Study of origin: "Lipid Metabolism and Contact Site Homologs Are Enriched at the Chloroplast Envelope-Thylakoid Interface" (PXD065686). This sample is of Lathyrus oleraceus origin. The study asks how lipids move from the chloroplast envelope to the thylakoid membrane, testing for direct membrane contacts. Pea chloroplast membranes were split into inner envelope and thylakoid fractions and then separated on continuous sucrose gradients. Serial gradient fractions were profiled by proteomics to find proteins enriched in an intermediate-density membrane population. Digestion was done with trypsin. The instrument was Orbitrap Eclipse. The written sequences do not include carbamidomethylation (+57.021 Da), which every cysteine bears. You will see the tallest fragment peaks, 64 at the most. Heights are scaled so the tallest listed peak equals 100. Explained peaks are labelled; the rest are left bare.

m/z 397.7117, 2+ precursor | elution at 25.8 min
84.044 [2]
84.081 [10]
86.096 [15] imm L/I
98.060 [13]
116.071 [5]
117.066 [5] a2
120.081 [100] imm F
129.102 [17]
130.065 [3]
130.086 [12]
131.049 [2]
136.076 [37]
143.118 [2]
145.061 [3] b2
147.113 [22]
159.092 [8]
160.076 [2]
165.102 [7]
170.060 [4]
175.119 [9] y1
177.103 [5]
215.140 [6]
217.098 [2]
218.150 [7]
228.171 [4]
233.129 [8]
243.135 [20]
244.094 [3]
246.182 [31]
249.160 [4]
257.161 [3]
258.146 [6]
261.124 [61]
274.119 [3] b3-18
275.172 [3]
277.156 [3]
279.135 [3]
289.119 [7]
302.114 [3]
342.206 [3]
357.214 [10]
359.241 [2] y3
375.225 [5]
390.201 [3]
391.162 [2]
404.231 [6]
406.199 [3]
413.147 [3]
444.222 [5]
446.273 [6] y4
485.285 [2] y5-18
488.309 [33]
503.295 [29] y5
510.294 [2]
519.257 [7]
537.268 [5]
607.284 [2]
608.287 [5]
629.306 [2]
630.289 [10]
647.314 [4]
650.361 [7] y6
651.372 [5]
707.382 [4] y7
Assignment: SGFGSALR
Assignment confidence: high, 98%
Mods: none | Formula: C34H55N11O11 | Theoretical neutral mass: 793.4083 Da | Precursor error: +0.7 ppm | Intensity explained: 30% | Cleavages seen: 6 of 7 | From protein: Protein NEOXANTHIN-DEFICIENT 1 (KIW84_010045, A0A9D5BB09) | Position in protein: 166-173 | Precursor neutral mass: 793.409 Da